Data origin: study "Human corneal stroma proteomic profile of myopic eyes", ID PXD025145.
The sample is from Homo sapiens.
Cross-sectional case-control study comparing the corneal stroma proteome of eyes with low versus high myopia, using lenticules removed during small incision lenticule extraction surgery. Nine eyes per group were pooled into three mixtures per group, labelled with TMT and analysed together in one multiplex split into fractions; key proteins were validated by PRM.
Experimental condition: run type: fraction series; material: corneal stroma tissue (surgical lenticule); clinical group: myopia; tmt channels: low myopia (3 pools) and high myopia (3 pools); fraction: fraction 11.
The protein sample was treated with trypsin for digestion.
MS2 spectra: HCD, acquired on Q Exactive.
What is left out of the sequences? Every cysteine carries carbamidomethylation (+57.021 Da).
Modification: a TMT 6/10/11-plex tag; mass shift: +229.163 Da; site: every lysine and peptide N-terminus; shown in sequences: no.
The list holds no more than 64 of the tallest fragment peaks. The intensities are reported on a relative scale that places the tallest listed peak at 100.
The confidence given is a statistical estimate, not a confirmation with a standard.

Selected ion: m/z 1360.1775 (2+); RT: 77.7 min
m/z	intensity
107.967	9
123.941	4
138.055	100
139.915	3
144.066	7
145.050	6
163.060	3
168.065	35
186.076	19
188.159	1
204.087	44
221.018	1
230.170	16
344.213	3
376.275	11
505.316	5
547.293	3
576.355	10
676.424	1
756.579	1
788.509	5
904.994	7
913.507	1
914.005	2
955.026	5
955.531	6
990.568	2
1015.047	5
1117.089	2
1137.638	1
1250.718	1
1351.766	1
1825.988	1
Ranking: {"N[Glycan:HexNAc2Hex3]MTLFSDLVAEK at M+1": 0.90}
Modified residues: an N-glycan of composition HexNAc2Hex3 on N1
Bond coverage: 9 of 11
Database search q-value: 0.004
Protein match: Collagen alpha-2(VI) chain (COL6A2, P12110)
Residues: 785-796
Protein's organism: Homo sapiens
Measured neutral mass: 2718.340 Da (M+1 peak)
Interpreted peaks:
107.967	9	unassigned
123.941	4	unassigned
138.055	100	HexNAc fragment oxonium
139.915	3	unassigned
144.066	7	HexNAc fragment oxonium
145.050	6	unassigned
163.060	3	unassigned
168.065	35	HexNAc-2H2O oxonium
186.076	19	HexNAc-H2O oxonium
188.159	1	unassigned
204.087	44	HexNAc oxonium
221.018	1	unassigned
230.170	16	cleaved tag
344.213	3	b(1)
376.275	11	y(1)
505.316	5	y(2)
547.293	3	unassigned
576.355	10	y(3)
676.424	1	unassigned
756.579	1	unassigned
788.509	5	y(5)
904.994	7	unassigned
913.507	1	Y0++
914.005	2	Y0++ isotope
955.026	5	unassigned
955.531	6	unassigned
990.568	2	y(7)
1015.047	5	Y1++
1117.089	2	unassigned
1137.638	1	y(8)
1250.718	1	y(9)
1351.766	1	y(10)
1825.988	1	unassigned